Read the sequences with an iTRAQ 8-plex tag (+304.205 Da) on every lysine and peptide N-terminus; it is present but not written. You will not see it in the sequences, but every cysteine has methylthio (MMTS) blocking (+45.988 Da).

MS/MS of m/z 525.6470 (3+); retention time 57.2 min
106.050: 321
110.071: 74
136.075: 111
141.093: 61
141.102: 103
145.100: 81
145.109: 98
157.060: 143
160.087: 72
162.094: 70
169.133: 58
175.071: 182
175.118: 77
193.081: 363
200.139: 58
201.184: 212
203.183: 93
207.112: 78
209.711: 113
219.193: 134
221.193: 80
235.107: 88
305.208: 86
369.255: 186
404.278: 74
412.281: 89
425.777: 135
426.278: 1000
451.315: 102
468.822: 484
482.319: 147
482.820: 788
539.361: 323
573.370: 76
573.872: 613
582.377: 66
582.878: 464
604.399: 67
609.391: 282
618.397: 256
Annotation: 106.050 [y1 +S]; 193.081 [y2 +S]; 369.255 [b1²⁺ +K]; 426.278 [b2²⁺ +N]; 482.820 [b3²⁺ +I]; 539.361 [b4²⁺ +L]; 582.878 [b5²⁺ +S]; 618.397 [b6²⁺ +A]; 175.071 [y2-H2O]; 573.872 [b5-H2O²⁺]; 609.391 [b6-H2O²⁺]; 207.112 [int. FS-CO]; 235.107 [int. FS]; 305.208 [whole tag]
Possible identities:
- KNILSAFSS, probability 0.99
Modifications: only the fixed ones; Molecular formula: C57[13C]14H119N17[15N]2O20; Precursor error: -6.2 ppm; Backbone bonds with an ion: 8 of 8; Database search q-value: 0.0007; Precursor neutral mass: 1573.919 Da; Residues the ladder does not order: none

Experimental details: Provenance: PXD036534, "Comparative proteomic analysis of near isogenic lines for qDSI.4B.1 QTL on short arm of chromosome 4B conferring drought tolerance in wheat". The sample under study is from Triticum aestivum. Conditions of this sample: strain: near-isogenic line pair qDSI.4B.1-8; material: flag leaf; time: 7 days after anthesis; fraction: 8. Cleaved with trypsin. Mass spectrometer: Q Exactive HF.